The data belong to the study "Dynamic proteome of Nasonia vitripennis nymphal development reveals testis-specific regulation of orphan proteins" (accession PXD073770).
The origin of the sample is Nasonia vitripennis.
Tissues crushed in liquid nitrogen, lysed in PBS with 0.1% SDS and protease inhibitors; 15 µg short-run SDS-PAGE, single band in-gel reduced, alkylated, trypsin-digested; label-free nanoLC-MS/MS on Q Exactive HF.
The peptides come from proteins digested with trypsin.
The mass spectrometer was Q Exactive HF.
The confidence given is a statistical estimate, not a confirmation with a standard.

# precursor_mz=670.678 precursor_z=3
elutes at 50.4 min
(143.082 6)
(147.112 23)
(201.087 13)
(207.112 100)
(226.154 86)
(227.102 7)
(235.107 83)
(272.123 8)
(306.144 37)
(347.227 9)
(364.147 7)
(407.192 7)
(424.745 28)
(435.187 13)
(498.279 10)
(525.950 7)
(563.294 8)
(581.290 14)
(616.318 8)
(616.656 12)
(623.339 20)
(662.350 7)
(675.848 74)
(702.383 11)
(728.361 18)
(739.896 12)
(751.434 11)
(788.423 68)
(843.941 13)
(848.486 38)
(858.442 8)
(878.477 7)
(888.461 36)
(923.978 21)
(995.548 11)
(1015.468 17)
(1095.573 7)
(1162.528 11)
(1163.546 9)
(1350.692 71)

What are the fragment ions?
143.082 → int(AA)
147.112 → y(1)
201.087 → int(AE)
207.112 → a(2)
226.154 → int(PK)
227.102 → int(EP)
235.107 → b(2)
272.123 → int(AAE)
306.144 → b(3)
347.227 → y(3)
364.147 → int(FES)
407.192 → a(4)
424.745 → y(7) 2+
435.187 → b(4)
498.279 → y(8) 2+
581.290 → int(PKPEE)
616.318 → y(16) 3+
616.656 → y(16) 3+ iso1
623.339 → y(5)
675.848 → y(11) 2+
702.383 → int(PKFESL)
728.361 → int(PKPEEF)
739.896 → y(12) 2+
751.434 → y(6)
788.423 → y(13) 2+
843.941 → y(14)-H2O 2+
848.486 → y(7)
888.461 → y(15) 2+
923.978 → y(16) 2+
995.548 → y(8)
1015.468 → b(9)
1162.528 → b(10)
1350.692 → y(11)

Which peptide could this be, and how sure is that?
YAAEPKPEEFPKFESLK
Confidence: very strong, 99%
Other contenders: -